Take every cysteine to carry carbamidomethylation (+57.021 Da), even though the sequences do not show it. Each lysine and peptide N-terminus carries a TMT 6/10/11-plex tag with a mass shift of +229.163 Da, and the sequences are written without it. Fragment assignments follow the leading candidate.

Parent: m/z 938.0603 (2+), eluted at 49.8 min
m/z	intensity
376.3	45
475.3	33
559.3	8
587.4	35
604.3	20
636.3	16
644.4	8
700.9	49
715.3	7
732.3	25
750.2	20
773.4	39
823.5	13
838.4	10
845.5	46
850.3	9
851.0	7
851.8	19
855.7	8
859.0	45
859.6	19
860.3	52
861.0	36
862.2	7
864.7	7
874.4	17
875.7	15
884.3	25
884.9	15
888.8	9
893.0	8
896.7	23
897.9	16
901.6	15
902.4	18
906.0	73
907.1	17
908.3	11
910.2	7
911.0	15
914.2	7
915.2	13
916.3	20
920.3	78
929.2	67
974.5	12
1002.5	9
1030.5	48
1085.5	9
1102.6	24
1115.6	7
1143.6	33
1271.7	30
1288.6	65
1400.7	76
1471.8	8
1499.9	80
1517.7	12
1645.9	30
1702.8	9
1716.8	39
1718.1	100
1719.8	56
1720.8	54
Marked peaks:
y1 +K	376.3
y2 +V	475.3
y3 +E	604.3
y4 +Q	732.3
y5 +L	845.5
y6 +E	974.5
y7 +Q	1102.6
y9 +GE	1288.6
b1 +K	587.4
b2 +G	644.4
b3 +E	773.4
b4 +Q	901.6
b5 +E	1030.5
b6 +L	1143.6
b7 +Q	1271.7
b8 +E	1400.7
b8++	700.9
b9 +V	1499.9
y4-NH3	715.3
y7-NH3	1085.5
b4-NH3	884.3
a1	559.3
a5	1002.5
a6	1115.6
a9	1471.8
precursor-H2O++	929.2
Proposed peptides:
1) KGEQELQEVK (99%)
Formula: C74[13C]12H146N17[15N]3O25
Monoisotopic mass: 1874.1082 Da
Precursor mass error: -1.1 ppm
Taxon: Mus musculus
Measured neutral mass: 1874.106 Da

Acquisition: The sample originates from Mus musculus. Sample conditions: strain: C57BL/6J background; material: hippocampus; time: postnatal day 20; extract: total proteome (phospho-enrichment flow-through), high-pH reversed-phase fraction; tmt mix: 5 control and 5 Ndr1/2 double knockout hippocampi; fraction: high-pH fraction 4. The enzyme used for digestion was trypsin. The measurements used Orbitrap Eclipse as the mass spectrometer and CID for fragmentation. The fragment scans are low resolution (about ±0.5 m/z).